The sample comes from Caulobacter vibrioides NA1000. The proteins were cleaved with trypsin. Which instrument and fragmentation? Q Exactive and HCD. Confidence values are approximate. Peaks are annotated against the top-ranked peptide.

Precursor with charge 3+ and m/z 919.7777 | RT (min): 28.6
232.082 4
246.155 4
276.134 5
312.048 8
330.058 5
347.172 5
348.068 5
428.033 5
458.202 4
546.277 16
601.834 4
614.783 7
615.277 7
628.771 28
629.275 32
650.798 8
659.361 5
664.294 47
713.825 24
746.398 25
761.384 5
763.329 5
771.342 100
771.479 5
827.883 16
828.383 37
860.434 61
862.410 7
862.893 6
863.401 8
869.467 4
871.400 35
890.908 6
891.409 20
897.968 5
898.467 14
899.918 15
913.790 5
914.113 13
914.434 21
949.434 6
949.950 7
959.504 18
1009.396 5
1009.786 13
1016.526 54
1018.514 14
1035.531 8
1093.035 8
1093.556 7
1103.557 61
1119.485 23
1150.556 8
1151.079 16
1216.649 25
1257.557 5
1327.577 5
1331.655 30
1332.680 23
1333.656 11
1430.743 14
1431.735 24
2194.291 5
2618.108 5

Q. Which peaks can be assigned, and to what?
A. 246.16 [y2], 546.28 [y4], 659.36 [y5], 746.40 [y6], 860.43 [y7], 959.50 [y8], 1016.53 [y9], 1103.56 [y10], 1216.65 [y11], 1331.66 [y12], 1430.74 [y13], 897.97 [y16^2], 1035.53 [y18^2], 1093.04 [y19^2], 1150.56 [y20^2], 458.20 [b4], 1119.49 [b9], 628.77 [b10^2], 1327.58 [b11], 664.29 [b11^2], 713.83 [b12^2], 771.34 [b13^2], 827.88 [b14^2], 871.40 [b15^2], 899.92 [b16^2], 949.43 [b17^2], 862.89 [b15-NH3^2], 890.91 [b16-H2O^2], 276.13 [int FQ], 347.17 [int AFQ], 629.28 [b10^2 13C], 863.40 [b15-NH3^2 13C], 1431.74 [y13 13C]

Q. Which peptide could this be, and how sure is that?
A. {"[-17.0265]-QAFQDDQFRHAVDLSGVNSINWAR": 0.99}

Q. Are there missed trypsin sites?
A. Missed sites: 1, after R9.

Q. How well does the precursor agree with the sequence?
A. Calculated m/z 919.7758 implies an error of +2.1 ppm.

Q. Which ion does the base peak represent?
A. Peak at m/z 771.342, assigned b13^2: the first 13 residues (QAFQDDQFRHAVD), charge 2+.

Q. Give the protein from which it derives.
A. Threonine synthase (CCNA_03510, A0A0H3CCG0), residues 203 to 226.